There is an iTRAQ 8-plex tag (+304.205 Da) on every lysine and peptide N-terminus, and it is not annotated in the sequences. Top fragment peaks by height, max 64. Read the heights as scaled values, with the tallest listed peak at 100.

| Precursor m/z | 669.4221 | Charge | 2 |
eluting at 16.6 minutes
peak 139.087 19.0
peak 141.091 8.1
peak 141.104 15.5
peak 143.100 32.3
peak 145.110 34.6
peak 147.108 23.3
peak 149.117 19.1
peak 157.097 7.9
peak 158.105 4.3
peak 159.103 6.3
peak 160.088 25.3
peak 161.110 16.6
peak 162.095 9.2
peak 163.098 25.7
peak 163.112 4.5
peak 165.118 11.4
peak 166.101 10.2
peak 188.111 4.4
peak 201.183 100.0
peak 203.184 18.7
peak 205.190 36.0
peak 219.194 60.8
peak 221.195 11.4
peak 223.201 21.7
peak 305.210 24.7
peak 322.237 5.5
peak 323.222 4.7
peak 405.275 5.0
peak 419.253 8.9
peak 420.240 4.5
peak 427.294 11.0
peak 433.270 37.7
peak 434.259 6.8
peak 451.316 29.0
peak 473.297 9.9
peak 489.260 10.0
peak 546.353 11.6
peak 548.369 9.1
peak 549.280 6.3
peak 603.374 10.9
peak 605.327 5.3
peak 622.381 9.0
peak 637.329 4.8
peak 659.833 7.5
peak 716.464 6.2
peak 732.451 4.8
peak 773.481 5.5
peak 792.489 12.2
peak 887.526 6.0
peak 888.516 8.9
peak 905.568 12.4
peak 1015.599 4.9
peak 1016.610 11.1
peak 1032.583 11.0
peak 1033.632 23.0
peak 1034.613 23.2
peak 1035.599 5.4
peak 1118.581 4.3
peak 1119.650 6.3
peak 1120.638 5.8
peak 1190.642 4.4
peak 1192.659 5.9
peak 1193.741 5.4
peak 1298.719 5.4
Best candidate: QLGLGNK (prob. 99%)
Modifications: only the fixed ones
Error: +0.6 ppm
Share of listed intensity explained: 18%
Bond coverage: 6 of 6
Neutral mass: 1336.830 Da
What each peak is:
whole tag 305.210
a1 405.275
b1 433.270
y1 451.316
b2 546.353
b3 603.374
y3 622.381
b4 716.464
b5 773.481
y5 792.489
b6 887.526
y6 905.568

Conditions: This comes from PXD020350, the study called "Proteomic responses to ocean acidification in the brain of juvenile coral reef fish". Sample from Acanthochromis polyacanthus. Sample details: material: whole brain; time: juvenile, 5 weeks old; extract: protein, tryptic peptides, SCX fractionated; mixed channels: control and elevated CO2 (short-term, long-term, inter-generational) for sensitive and tolerant parental phenotypes. The sample was digested using trypsin. Instrument = Q Exactive HF.